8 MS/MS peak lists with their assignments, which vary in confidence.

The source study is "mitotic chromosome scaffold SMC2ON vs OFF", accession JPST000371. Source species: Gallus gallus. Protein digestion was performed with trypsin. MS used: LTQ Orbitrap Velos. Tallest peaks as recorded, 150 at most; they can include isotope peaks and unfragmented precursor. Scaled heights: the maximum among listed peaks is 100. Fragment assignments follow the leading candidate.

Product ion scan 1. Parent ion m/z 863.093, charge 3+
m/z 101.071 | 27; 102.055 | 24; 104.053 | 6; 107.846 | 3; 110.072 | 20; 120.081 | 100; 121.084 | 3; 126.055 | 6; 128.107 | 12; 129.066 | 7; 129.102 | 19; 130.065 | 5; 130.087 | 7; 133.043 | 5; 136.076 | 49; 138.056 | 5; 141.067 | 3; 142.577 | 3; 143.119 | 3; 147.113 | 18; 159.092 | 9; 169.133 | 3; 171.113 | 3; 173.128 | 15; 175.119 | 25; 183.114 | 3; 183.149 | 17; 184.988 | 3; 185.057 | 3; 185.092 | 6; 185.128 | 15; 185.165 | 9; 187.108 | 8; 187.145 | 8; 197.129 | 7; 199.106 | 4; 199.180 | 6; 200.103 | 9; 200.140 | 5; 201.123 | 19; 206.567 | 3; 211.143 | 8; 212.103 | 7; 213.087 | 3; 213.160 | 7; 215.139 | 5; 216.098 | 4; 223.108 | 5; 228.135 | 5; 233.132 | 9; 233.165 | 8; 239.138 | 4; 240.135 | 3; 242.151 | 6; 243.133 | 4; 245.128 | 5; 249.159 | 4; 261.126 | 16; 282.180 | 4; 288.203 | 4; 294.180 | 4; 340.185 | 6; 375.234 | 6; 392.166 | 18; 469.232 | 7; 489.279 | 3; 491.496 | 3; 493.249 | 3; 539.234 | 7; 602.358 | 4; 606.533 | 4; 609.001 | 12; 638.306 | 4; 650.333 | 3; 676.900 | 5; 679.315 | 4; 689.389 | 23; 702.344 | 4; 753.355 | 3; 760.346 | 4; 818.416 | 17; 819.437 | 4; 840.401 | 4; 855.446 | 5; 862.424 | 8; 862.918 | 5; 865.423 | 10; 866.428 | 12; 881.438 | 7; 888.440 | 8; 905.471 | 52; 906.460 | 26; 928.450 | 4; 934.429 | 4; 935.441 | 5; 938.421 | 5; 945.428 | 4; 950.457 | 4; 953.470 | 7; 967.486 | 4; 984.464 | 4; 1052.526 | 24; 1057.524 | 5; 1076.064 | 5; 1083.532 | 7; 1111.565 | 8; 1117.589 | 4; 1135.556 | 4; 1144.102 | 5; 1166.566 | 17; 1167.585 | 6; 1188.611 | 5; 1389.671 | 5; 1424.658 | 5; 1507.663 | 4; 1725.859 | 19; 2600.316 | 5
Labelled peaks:
- 175.119: y1
- 288.203: y2
- 375.234: y3
- 489.279: y4
- 602.358: y5
- 689.389: y6
- 905.471: y8
- 1052.526: y9
- 1166.566: y10
- 1424.658: y12
- 261.126: b2
- 392.166: b3
- 539.234: b4
- 638.306: b5
- 865.423: b7
- 888.440: y8-NH3
- 197.129: b2-CH4SO
- 935.441: b8-NH3
- 233.132: a2
- 340.185: int PLE
- 102.055: immonium E
- 104.053: immonium M
- 120.081: immonium F
- 121.084: immonium F 13C
- 866.428: b7 13C
Plausible peptides:
#1 M[+15.9949]LMFVNISPLEENFSESLNSLR picked at isotope +1 | 80%
#2 MLM[+15.9949]FVNISPLEENFSESLNSLR picked at isotope +1 | 20%
Too few site-determining ions to place the modification firmly.

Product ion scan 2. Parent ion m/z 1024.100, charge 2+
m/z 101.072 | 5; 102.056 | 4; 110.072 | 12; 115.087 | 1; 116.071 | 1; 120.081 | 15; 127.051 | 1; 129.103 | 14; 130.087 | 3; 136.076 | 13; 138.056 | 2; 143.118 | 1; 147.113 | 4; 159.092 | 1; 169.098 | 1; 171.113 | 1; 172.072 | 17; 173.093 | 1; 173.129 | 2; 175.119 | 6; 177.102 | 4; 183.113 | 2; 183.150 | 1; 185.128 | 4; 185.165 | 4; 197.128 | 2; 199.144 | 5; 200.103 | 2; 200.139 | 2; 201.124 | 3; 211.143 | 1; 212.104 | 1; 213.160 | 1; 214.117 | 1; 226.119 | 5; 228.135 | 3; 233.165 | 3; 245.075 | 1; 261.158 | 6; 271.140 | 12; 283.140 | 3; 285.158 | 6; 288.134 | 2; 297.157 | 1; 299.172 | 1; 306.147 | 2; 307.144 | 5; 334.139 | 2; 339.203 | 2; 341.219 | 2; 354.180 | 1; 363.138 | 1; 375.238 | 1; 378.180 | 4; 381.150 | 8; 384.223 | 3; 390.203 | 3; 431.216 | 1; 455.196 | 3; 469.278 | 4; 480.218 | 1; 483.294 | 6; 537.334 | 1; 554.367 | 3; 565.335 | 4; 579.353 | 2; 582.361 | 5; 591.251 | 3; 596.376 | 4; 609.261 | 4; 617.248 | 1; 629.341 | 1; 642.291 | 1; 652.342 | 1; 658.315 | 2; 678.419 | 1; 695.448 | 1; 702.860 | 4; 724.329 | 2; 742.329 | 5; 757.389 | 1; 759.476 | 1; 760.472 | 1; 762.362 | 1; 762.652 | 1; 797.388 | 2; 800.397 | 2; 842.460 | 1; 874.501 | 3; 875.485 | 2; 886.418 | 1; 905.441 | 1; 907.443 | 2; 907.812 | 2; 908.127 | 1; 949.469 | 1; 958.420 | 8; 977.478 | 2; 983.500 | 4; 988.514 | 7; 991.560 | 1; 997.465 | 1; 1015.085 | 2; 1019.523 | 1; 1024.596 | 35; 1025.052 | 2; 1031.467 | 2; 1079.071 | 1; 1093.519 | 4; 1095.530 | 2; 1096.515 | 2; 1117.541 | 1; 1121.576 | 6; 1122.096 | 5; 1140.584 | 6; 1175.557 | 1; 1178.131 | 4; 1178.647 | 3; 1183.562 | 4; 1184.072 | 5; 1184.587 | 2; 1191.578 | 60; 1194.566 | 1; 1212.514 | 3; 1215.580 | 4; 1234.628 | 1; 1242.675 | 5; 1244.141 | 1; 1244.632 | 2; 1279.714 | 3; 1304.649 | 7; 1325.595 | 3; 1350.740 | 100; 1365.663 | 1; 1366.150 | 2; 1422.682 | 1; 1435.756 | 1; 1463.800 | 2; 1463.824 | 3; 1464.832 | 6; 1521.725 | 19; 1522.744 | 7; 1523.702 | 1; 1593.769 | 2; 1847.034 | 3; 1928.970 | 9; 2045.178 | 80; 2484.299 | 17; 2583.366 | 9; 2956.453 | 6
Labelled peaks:
- 175.119: y1
- 375.238: y3
- 759.476: y7
- 874.501: y8
- 1350.740: y12
- 1463.824: y13
- 1847.034: y17
- 199.144: b2
- 469.278: b5
- 582.361: b6
- 695.448: b7
- 565.335: b6-NH3
- 678.419: b7-NH3
- 554.367: a6
- 2045.178: parent
- 271.140: int VNG
- 285.158: int NGL
- 384.223: int VNGL
- 102.056: immonium E
- 110.072: immonium H
- 1464.832: y13 13C
Plausible peptides:
#1 VVVNGLIPIHEDASLLISR picked at isotope +2 | 65%

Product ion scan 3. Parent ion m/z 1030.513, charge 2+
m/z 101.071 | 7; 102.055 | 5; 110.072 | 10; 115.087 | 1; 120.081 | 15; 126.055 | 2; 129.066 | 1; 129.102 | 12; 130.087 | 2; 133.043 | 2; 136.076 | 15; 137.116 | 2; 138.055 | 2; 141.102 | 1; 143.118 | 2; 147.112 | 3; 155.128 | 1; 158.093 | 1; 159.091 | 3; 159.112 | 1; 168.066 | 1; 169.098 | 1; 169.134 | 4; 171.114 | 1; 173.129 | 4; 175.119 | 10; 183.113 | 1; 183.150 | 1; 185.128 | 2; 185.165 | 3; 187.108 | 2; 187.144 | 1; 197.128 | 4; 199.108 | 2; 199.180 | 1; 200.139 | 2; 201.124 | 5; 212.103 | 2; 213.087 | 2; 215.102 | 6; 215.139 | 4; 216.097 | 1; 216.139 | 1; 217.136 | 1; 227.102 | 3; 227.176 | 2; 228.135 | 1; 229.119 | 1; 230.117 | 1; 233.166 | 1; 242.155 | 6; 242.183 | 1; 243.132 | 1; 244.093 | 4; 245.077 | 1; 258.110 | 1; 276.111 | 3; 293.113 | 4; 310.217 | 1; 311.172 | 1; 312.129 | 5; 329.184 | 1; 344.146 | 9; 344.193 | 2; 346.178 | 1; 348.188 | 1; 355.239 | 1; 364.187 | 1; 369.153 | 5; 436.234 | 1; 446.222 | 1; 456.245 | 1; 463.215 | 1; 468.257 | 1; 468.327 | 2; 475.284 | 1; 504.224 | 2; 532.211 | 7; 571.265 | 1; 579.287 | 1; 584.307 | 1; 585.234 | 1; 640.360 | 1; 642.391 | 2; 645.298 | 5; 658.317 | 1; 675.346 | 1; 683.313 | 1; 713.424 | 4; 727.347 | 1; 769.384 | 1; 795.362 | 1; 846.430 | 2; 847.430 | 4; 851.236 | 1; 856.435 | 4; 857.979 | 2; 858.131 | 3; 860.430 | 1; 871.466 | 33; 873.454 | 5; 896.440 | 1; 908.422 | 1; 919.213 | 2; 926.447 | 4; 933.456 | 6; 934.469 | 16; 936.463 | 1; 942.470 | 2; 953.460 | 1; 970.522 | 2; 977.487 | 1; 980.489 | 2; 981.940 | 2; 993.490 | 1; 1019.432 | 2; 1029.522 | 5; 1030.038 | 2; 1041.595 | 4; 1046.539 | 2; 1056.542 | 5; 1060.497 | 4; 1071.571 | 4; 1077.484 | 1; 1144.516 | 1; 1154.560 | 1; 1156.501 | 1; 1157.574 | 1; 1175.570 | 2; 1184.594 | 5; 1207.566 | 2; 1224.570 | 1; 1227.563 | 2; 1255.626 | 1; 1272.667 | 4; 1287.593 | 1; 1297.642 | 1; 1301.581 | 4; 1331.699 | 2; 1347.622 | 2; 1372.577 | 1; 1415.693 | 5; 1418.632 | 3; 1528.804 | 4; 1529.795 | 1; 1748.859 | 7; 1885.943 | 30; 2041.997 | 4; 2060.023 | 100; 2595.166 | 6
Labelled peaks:
- 155.128: y1
- 242.155: y2
- 355.239: y3
- 468.327: y4
- 642.391: y6
- 713.424: y7
- 1041.595: y10
- 1528.804: y14
- 846.430: y15^2
- 1748.859: y16
- 1885.943: y17
- 312.129: b3
- 369.153: b4
- 532.211: b5
- 645.298: b6
- 1019.432: b9
- 1347.622: b12
- 1418.632: b13
- 953.460: b18^2
- 137.116: y1-H2O
- 934.469: y17-H2O^2
- 2060.023: parent
- 110.072: immonium H
- 133.043: immonium C(cam)
- 136.076: immonium Y
- 1529.795: y14 13C
Plausible peptides:
#1 SSHGYLC[+57.0215]DVTNIASSLLSK[+8.0142] | 99%
Modifications: carbamidomethylation on C7 and a heavy SILAC label on K19; Elemental formula: C81[13C]6H142N22[15N]2O31S; Calculated mass: 2059.0136 Da; Taxon: Gallus gallus

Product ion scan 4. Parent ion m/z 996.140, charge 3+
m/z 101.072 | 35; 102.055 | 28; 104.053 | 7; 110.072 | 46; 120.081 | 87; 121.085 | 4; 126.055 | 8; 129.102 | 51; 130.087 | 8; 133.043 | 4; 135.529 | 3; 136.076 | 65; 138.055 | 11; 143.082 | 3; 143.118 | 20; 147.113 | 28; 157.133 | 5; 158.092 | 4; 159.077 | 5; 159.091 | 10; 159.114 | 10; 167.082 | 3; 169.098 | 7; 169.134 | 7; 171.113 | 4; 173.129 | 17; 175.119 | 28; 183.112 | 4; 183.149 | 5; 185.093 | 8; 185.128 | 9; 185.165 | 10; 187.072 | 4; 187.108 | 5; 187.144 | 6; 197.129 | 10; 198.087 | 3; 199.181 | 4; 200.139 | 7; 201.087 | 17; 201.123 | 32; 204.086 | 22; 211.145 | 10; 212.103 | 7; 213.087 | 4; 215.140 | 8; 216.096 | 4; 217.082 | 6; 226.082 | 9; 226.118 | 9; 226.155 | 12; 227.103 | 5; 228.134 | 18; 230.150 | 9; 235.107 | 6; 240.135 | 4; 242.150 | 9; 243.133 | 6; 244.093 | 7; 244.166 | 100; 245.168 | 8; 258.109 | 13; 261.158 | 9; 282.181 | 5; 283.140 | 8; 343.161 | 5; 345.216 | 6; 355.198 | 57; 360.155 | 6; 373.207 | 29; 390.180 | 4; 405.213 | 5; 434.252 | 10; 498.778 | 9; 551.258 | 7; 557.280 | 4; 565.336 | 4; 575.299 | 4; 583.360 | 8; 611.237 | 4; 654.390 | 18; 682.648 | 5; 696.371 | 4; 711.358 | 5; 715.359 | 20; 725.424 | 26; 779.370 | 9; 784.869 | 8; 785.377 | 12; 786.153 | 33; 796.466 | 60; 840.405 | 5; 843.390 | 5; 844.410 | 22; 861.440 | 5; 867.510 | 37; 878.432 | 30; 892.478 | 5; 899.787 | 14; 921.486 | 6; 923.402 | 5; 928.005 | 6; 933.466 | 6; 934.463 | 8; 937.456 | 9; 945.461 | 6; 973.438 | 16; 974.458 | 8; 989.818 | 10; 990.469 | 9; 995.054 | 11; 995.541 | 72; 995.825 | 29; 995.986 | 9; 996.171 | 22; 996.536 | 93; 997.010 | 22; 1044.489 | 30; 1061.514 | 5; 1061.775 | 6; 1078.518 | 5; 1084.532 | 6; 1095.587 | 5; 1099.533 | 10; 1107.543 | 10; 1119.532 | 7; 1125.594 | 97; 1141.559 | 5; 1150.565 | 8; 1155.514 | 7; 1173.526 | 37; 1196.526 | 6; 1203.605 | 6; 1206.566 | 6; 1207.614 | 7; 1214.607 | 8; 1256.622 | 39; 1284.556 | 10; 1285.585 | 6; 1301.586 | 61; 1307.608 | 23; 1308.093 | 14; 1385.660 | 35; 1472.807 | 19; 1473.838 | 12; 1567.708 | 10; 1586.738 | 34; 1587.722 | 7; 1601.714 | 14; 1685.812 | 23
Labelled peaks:
- 147.113: y1
- 244.166: y2
- 373.207: y3
- 187.108: y3^2
- 715.359: y6
- 844.410: y7
- 973.438: y8
- 1044.489: y9
- 1173.526: y10
- 1301.586: y11
- 1601.714: y14
- 583.360: b5
- 654.390: b6
- 725.424: b7
- 796.466: b8
- 867.510: b9
- 434.252: b9^2
- 498.778: b10^2
- 1125.594: b11
- 1256.622: b12
- 1385.660: b13
- 1586.738: b15
- 1685.812: b16
- 1307.608: b24^2
- 129.102: y1-H2O
- 130.087: y1-NH3
- 226.155: y2-H2O
- 355.198: y3-H2O
- 1155.514: y10-H2O
- 1284.556: y11-NH3
- 1285.585: y24-H2O^2
- 565.336: b5-H2O
- 784.869: b15-H2O^2
- 785.377: b15-NH3^2
- 990.469: parent-NH3^3
- 143.082: int AA
- 157.133: int AL-CO
- 185.128: int AL
- 200.139: int VQ-CO
- 201.087: int EA
- 215.140: int LE-CO
- 216.096: int EN-CO
- 226.082: int EN-H2O
- 227.103: int EP
- 228.134: int VQ
- 243.133: int LE
- 244.093: int EN
- 258.109: int QE
- 343.161: int N[+0.9840]NI
- 101.072: immonium Q
- 102.055: immonium E
- 104.053: immonium M
- 245.168: y2 13C
Plausible peptides:
#1 RLEALAAAAEEMENSVQEAEEN[+0.9840]NIEPK | 50%
#2 RLEALAAAAEEMENSVQEAEENN[+0.9840]IEPK | 45%
Too few site-determining ions to place the modification firmly.
Taxon: Gallus gallus

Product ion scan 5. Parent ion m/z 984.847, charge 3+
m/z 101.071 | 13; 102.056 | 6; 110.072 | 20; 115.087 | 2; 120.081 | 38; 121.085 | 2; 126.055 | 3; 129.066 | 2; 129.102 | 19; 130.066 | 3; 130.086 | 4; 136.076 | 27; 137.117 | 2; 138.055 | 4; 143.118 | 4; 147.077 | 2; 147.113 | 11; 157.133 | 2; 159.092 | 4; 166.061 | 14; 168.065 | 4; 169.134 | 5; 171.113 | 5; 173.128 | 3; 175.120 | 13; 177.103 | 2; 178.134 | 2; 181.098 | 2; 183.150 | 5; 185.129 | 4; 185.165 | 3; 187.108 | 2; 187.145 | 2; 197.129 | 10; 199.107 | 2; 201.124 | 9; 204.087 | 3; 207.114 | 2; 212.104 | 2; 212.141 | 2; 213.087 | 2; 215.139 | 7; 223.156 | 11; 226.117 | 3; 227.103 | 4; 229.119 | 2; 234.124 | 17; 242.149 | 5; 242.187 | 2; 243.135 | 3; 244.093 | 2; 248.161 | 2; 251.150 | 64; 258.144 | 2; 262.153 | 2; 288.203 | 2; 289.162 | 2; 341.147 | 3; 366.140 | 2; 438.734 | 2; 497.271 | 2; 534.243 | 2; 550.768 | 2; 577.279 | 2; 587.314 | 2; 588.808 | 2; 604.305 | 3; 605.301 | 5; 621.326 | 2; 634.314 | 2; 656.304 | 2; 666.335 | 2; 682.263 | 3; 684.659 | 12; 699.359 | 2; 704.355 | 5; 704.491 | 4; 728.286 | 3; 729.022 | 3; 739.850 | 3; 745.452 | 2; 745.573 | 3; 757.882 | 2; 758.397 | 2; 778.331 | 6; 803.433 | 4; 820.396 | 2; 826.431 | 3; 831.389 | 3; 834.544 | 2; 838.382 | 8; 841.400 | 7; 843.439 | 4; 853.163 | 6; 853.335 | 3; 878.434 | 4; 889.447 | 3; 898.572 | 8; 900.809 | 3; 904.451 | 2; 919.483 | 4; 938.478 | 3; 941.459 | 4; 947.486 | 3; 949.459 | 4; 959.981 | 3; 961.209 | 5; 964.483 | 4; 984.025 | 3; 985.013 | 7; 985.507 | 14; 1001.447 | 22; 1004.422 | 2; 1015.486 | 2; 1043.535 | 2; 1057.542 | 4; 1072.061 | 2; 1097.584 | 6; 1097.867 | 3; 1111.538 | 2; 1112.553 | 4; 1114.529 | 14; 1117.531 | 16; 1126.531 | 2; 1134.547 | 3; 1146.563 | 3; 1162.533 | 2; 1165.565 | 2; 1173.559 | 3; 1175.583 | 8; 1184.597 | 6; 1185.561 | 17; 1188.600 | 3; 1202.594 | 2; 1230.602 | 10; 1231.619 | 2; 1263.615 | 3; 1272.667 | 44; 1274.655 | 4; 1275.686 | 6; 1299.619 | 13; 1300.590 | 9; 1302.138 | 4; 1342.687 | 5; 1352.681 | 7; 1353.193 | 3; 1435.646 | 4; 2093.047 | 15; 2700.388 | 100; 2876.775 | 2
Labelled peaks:
- 175.120: y1
- 289.162: y2
- 838.382: y6
- 1001.447: y7
- 1114.529: y8
- 1185.561: y9
- 1299.619: y10
- 949.459: y15^2
- 1302.138: y21^2
- 2700.388: y22
- 251.150: b2
- 223.156: a2
- 157.133: int AL-CO
- 185.129: int AL
- 201.124: int DL-CO
- 229.119: int DL
- 242.149: int LQ
- 258.144: int KE
- 605.301: int PLQEH
- 101.071: immonium Q
- 102.056: immonium E
- 110.072: immonium H
- 120.081: immonium F
- 136.076: immonium Y
- 121.085: immonium F 13C
Plausible peptides:
#1 LHPLQEHVVKEDLLNALYC[+57.0215]EFINR picked at isotope +2 | 85%
Modifications: carbamidomethylation on C19; Elemental formula: C133H208N36O38S; Calculated mass: 2949.5171 Da; Taxon: Gallus gallus

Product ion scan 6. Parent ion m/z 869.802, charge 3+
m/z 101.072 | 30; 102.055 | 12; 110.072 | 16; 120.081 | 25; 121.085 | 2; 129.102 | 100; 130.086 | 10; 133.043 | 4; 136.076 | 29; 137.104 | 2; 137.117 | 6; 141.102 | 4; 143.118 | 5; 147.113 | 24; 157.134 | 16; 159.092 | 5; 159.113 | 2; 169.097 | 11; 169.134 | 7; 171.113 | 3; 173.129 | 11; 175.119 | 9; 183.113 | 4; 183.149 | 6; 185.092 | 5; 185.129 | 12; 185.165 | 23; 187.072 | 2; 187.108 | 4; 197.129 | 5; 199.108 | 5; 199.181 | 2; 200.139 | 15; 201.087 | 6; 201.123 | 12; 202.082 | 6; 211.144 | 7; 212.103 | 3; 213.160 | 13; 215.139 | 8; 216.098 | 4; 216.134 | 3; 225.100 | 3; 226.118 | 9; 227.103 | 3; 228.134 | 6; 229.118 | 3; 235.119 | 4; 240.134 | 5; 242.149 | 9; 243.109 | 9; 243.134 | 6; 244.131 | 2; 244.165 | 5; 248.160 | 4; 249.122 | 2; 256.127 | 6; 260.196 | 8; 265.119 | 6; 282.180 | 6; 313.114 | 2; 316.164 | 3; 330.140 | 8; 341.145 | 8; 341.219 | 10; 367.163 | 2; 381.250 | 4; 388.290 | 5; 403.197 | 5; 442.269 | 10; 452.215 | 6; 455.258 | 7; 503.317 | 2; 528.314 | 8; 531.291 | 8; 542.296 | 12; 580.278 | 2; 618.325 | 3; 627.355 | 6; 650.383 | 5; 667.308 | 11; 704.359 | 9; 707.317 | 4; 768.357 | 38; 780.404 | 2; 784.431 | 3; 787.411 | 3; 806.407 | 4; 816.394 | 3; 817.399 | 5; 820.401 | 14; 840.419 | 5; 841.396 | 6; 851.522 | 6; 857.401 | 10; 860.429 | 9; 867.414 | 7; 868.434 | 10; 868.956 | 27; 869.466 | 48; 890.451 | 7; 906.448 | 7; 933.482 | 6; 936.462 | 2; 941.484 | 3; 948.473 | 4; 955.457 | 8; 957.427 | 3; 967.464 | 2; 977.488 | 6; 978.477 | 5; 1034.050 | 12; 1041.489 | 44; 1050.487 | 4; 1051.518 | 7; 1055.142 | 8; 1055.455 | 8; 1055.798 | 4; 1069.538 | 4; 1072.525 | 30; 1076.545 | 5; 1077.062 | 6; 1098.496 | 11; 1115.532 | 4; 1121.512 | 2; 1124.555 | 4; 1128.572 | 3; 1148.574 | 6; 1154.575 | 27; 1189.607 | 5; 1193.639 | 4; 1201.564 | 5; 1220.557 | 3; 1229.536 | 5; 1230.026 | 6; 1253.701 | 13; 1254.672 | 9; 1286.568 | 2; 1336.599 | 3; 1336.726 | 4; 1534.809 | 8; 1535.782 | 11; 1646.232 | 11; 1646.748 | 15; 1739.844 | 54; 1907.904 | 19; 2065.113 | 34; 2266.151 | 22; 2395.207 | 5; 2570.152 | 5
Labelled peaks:
- 147.113: y1
- 248.160: y2
- 452.215: y4
- 580.278: y5
- 667.308: y6
- 768.357: y7
- 867.414: y8
- 1041.489: y10
- 1154.575: y11
- 1534.809: y15
- 2065.113: y20
- 2266.151: y22
- 213.160: b2
- 341.219: b3
- 455.258: b4
- 542.296: b5
- 129.102: y1-H2O
- 130.086: y1-NH3
- 704.359: y7-CH4SO
- 936.462: y9-H2O
- 977.488: y10-CH4SO
- 618.325: y12-H2O^2
- 840.419: b8-NH3
- 1336.726: b13-NH3
- 185.165: a2
- 869.466: parent^3
- 282.180: int PAL
- 316.164: int PAF
- 330.140: int QNS
- 381.250: int PALV
- 403.197: int SPAF
- 531.291: int PAFSK
- 101.072: immonium Q
- 120.081: immonium F
- 121.085: immonium F 13C
Plausible peptides:
#1 VLQNSPAFSKPALVLSSVTSQGM[+15.9949]TK picked at isotope +1 | 99%
Modifications: oxidation on M23; Elemental formula: C114H192N30O37S; Calculated mass: 2605.3785 Da

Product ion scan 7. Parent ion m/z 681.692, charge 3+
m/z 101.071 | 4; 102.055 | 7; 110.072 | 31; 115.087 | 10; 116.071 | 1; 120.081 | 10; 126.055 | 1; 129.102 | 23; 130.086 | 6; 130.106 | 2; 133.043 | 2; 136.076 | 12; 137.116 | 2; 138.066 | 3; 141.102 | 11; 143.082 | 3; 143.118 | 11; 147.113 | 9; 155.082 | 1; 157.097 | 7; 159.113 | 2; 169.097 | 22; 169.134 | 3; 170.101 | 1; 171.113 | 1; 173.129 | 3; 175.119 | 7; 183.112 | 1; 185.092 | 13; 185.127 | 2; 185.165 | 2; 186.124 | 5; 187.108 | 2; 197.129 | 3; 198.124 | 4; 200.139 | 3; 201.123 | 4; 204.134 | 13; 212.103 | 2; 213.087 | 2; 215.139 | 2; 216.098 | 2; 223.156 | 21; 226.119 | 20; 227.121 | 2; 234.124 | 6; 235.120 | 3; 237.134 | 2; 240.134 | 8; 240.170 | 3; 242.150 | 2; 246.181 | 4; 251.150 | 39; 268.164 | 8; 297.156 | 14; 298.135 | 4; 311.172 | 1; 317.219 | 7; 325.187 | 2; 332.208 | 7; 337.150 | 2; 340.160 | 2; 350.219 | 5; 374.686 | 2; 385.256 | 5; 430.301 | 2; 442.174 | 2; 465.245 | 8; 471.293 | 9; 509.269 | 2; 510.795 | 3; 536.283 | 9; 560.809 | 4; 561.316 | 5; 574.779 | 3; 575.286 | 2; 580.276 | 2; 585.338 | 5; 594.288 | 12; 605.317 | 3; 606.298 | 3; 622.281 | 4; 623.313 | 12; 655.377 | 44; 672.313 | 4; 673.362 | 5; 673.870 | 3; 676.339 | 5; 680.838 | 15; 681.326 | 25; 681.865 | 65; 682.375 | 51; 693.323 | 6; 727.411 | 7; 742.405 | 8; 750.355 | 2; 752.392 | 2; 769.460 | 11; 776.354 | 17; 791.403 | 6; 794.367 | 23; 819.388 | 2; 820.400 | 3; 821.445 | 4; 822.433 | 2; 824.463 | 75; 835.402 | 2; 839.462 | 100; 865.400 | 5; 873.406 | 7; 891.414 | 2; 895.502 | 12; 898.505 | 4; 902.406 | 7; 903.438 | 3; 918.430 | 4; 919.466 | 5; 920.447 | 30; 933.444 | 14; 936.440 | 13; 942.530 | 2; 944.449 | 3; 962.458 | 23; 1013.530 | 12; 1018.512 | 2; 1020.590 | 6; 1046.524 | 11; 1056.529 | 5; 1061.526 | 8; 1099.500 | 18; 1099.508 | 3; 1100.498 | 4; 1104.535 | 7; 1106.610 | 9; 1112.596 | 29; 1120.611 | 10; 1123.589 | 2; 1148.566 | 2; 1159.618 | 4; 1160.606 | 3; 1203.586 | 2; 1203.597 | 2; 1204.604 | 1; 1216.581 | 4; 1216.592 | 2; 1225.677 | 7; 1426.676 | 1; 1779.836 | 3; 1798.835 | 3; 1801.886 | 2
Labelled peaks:
- 175.119: y1
- 385.256: y3
- 585.338: y5
- 727.411: y7
- 824.463: y8
- 895.502: y9
- 1120.611: y11
- 560.809: y11^2
- 169.097: b2
- 240.134: b3
- 297.156: b4
- 465.245: b6
- 536.283: b7
- 623.313: b8
- 791.403: b10
- 920.447: b11
- 1216.592: b14
- 141.102: a2
- 226.119: int AGP
- 311.172: int APAA
- 594.288: int PAEPQA
- 101.071: immonium Q
- 102.055: immonium E
- 170.101: b2 13C
- 227.121: int AGP 13C
Plausible peptides:
#1 PAAGPAASPAEPQAPAAAEPLR picked at isotope +3 | 99%
Modifications: none; Elemental formula: C89H142N26O29; Calculated mass: 2039.0436 Da; Taxon: Gallus gallus

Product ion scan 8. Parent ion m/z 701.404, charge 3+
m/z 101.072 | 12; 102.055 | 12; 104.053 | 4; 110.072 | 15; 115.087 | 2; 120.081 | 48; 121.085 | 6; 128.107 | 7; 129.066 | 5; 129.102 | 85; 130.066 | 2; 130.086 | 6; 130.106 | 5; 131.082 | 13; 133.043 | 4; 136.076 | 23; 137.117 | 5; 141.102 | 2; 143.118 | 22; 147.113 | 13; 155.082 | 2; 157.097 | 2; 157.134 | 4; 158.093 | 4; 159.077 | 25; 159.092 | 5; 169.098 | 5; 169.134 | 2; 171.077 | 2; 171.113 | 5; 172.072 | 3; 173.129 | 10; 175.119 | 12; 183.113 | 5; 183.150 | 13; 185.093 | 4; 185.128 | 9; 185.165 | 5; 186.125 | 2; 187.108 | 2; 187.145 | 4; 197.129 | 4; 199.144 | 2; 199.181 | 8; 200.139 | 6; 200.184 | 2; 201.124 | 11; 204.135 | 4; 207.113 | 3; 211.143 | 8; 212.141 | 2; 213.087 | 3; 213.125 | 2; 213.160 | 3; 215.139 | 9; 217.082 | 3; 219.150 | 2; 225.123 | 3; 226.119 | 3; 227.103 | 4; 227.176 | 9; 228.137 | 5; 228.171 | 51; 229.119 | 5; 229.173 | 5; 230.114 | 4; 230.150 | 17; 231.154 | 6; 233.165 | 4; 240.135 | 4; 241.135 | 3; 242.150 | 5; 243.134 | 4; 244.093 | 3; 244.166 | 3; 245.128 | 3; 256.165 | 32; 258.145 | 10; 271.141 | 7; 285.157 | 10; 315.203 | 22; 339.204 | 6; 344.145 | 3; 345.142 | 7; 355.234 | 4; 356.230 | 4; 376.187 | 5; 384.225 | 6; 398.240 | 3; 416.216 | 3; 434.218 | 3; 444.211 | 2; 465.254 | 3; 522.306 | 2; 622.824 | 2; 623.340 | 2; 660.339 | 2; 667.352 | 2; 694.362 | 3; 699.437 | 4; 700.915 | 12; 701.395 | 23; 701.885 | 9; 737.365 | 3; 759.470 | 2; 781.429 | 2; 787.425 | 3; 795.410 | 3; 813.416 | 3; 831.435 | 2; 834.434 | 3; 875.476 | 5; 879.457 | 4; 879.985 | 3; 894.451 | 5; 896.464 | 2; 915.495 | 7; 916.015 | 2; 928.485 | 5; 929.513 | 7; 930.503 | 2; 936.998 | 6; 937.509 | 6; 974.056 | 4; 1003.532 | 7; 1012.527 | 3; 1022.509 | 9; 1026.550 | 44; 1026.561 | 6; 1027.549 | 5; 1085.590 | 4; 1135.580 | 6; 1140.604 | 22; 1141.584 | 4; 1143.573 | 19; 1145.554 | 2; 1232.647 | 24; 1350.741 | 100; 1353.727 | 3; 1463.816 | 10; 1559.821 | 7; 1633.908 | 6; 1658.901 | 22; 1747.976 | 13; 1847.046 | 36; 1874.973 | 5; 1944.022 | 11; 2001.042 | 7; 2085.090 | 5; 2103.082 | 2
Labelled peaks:
- 175.119: y1
- 759.470: y7
- 1003.532: y9
- 1140.604: y10
- 1350.741: y12
- 1463.816: y13
- 1633.908: y15
- 1747.976: y16
- 1847.046: y17
- 157.097: b1
- 256.165: b2
- 355.234: b3
- 158.093: y1-NH3
- 245.128: y2-NH3
- 667.352: y12-NH3^2
- 129.102: a1
- 228.171: a2
- 271.141: int VNG
- 285.157: int NGL
- 384.225: int VNGL
- 398.240: int NGLI
- 102.055: immonium E
- 110.072: immonium H
- 130.106: a1 13C
- 229.173: a2 13C
Plausible peptides:
#1 [+57.0215]-VVVNGLIPIHEDASLLISR | 30%